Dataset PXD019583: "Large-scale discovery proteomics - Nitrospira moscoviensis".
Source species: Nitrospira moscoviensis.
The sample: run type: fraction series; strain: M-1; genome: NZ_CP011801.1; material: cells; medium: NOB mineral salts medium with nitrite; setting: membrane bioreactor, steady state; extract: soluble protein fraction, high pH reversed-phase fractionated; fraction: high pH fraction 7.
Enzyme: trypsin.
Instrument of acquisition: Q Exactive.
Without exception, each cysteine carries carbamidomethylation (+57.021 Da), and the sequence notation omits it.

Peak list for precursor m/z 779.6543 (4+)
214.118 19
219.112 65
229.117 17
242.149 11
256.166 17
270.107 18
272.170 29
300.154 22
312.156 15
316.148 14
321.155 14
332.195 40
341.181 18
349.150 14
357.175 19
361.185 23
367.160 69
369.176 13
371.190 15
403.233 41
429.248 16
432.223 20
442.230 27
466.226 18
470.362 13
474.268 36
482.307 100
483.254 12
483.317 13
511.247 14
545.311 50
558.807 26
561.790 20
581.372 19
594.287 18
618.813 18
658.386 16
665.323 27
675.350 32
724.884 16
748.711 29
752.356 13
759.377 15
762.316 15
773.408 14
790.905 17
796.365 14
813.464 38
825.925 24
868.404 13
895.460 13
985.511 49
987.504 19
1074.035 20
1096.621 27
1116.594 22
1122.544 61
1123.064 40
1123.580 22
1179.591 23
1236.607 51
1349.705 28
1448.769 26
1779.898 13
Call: AFIAAALDVPGPDVQAMVLGGHGDTMVPLPR (99%)
Modified residues: none
Chemical formula: C139H223N37O40S2
Error: -3.6 ppm
Share of listed intensity explained: 64%
Bond coverage: 20 of 30
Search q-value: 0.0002
Measured neutral mass: 3114.588 Da
Residues whose order the peaks leave open: A1-F2, G11-Q15, A16-M17, G23-D24, T25-M26, P28-L29, P30-R31
What each peak is: 272.170 (y2+) | 482.307 (y4+) | 581.372 (y5+) | 813.464 (y7+) | 985.511 (y9+) | 561.790 (y10++) | 1179.591 (y11+) | 1236.607 (y12+) | 618.813 (y12++) | 1349.705 (y13+) | 675.350 (y13++) | 1448.769 (y14+) | 724.884 (y14++) | 825.925 (y16++) | 1074.035 (y21++) | 748.711 (y22+++) | 219.112 (b2+) | 332.195 (b3+) | 403.233 (b4+) | 474.268 (b5+) | 545.311 (b6+) | 658.386 (b7+) | 773.408 (b8+) | 214.118 (AAA internal) | 229.117 (LD internal) | 256.166 (IAA internal) | 270.107 (GPD internal) | 300.154 (ALD internal) | 312.156 (DVP internal) | 367.160 (PGPD internal) | 369.176 (DVPG internal) | 371.190 (AALD internal) | 466.226 (PGPDV internal) | 511.247 (PDVQA internal) | 594.287 (PGPDVQ internal)